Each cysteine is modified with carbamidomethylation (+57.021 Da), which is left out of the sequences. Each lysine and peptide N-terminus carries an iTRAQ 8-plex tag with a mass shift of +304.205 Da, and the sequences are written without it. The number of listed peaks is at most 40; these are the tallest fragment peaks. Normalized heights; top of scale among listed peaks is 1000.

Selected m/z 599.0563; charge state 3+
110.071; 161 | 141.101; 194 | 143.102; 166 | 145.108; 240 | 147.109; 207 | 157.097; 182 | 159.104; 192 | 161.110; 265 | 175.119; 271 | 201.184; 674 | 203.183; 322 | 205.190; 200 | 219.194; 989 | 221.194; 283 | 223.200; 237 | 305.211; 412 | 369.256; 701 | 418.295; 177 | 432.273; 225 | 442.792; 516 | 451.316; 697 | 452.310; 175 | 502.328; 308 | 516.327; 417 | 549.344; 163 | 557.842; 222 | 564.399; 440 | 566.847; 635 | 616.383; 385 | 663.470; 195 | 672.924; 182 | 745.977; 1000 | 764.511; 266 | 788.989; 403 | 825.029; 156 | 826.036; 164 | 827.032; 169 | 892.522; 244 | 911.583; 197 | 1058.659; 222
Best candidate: KFFTVLK 99%
Modified residues: only the fixed ones | Molecular formula: C66[13C]21H143N18[15N]3O18 | Calculated mass: 1794.1536 Da | Mass error: -3.6 ppm | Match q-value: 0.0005 | From protein: Ribosomal protein S10 (rps10, F1DGN3) | Organism: Phaeodactylum tricornutum
Fragment matches: 451.316: y(1) | 564.399: y(2) | 663.470: y(3) | 764.511: y(4) | 911.583: y(5) | 1058.659: y(6) | 369.256: b(1)++ | 442.792: b(2)++ | 516.327: b(3)++ | 566.847: b(4)++ | 616.383: b(5)++ | 672.924: b(6)++ | 557.842: b(4)-H2O++ | 305.211: intact tag

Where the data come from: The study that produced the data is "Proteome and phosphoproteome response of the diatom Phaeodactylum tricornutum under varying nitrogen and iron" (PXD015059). Species sampled: Phaeodactylum tricornutum. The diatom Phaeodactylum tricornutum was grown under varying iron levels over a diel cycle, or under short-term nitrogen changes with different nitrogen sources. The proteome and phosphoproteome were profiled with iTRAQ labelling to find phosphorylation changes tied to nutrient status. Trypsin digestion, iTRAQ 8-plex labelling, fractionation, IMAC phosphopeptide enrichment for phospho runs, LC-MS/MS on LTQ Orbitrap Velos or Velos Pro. Recorded for this sample: material: cells. The digestion used trypsin. For these measurements the instrument was LTQ Orbitrap Velos.